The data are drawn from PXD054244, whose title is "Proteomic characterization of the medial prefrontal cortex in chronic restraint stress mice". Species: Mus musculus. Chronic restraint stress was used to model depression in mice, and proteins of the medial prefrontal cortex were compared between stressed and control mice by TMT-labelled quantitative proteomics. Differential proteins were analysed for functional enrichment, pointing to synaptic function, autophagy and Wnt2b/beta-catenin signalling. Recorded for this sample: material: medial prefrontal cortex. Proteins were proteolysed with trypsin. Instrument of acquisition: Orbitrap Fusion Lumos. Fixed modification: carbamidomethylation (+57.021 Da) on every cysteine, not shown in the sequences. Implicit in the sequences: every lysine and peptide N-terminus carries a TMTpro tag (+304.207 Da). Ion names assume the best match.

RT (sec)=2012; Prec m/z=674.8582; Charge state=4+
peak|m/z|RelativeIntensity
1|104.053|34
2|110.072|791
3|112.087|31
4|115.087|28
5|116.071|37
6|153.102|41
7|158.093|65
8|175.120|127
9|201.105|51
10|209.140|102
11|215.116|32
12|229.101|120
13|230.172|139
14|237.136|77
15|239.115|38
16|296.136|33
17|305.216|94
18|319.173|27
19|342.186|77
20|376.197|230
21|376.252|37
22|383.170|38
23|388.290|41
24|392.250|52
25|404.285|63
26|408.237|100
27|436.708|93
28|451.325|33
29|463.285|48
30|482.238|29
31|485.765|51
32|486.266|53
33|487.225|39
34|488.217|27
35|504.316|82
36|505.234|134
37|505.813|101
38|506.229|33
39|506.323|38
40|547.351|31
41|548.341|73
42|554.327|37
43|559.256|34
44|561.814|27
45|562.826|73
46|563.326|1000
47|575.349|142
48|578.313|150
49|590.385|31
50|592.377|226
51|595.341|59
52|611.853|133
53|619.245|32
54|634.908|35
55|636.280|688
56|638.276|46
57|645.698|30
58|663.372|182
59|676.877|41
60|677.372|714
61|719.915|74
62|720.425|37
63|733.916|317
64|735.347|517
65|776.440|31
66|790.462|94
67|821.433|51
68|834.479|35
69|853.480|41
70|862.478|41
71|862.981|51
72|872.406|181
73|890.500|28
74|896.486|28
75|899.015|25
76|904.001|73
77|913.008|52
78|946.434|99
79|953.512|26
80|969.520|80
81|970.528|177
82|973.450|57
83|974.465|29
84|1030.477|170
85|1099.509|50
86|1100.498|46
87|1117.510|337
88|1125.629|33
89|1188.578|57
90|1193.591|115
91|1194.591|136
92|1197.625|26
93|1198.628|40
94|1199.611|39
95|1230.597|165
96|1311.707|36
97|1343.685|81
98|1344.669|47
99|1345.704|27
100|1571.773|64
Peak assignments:
* 175.120 = y1
* 319.173 = y3
* 376.197 = y4
* 505.234 = y5
* 636.280 = y6
* 735.347 = y7
* 872.406 = y8
* 436.708 = y8²⁺
* 973.450 = y9
* 1030.477 = y10
* 1117.510 = y11
* 559.256 = y11²⁺
* 1230.597 = y12
* 1343.685 = y13
* 1571.773 = y15
* 392.250 = b1
* 463.285 = b2
* 578.313 = b3
* 505.813 = b4²⁺
* 563.326 = b5²⁺
* 611.853 = b6²⁺
* 677.372 = b7²⁺
* 733.916 = b8²⁺
* 790.462 = b9²⁺
* 862.478 = b11²⁺
* 913.008 = b12²⁺
* 158.093 = y1-NH3
* 215.116 = y2-NH3
* 488.217 = y5-NH3
* 619.245 = y6-NH3
* 1099.509 = y11-H2O
* 554.327 = b5-H2O²⁺
* 853.480 = b11-H2O²⁺
* 904.001 = b12-H2O²⁺
* 201.105 = int. PM-CO
* 209.140 = int. HV-CO
* 229.101 = int. PM
* 237.136 = int. HV
* 239.115 = int. TH
* 296.136 = int. GTH
* 342.186 = int. PML
* 383.170 = int. SGTH
* 548.341 = int. DK
* 104.053 = Imm-M
* 110.072 = Imm-H
* 112.087 = Imm-R-NH3
* 305.216 = cleaved tag
* 862.981 = b11²⁺ isotope
Candidate sequences:
1. SADKDPMLLSGTHVMEGSGR (confidence 0.99)
Intensity explained: 71% | Bond coverage: 18 of 19 | From protein: Calcium-transporting ATPase (Atp2b3, Q0VF55) | Taxon: Mus musculus | Precursor neutral mass: 2695.404 Da | Order not shown by the fragments: S18-G19